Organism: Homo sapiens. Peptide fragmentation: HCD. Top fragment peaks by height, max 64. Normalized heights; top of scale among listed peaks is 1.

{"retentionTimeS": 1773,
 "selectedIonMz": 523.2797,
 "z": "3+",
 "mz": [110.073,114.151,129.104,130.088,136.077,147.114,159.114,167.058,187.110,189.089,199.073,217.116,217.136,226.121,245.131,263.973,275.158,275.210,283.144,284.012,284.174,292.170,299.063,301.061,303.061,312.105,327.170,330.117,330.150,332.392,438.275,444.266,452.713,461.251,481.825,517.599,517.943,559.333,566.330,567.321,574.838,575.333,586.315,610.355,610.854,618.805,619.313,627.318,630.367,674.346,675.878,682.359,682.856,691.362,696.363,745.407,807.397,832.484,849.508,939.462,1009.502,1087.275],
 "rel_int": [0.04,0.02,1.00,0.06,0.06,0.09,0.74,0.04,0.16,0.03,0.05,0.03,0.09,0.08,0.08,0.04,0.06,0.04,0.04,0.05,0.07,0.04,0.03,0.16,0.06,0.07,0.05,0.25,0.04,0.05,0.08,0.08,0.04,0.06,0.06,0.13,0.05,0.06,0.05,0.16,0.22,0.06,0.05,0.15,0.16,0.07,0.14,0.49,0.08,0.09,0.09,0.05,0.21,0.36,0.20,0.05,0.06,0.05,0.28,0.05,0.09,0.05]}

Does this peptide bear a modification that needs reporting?
None to report.

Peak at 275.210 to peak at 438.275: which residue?
The gap amounts to 163.065; the matching residue is tyrosine (Y) at residue mass 163.063.

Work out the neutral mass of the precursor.
Computed: 1566.817 Da. Method: (m/z − 1.00728) × 3.

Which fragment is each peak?
| m/z | ion |
|---|---|
| 129.10 | y1-H2O |
| 130.09 | y1-NH3 |
| 136.08 | Imm-Y |
| 147.11 | y1 |
| 159.11 | a2 |
| 187.11 | b2 |
| 217.14 | int. PF-CO |
| 245.13 | int. PF |
| 275.16 | y4-H2O^2+ |
| 275.21 | y2 |
| 292.17 | int. YK |
| 438.28 | y3 |
| 444.27 | int. KPFA |
| 559.33 | b5 |
| 567.32 | y4 |
| 618.81 | y10-NH3^2+ |
| 627.32 | y10^2+ |
| 630.37 | b6 |
| 682.36 | y11-H2O^2+ |
| 682.86 | y11-NH3^2+ |
| 691.36 | y11^2+ |
| 696.36 | y5 |
| 807.40 | y6-NH3 |
| 1009.50 | y8 |

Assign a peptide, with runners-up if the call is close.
{"SVKPFANQEEYKK": "99%"}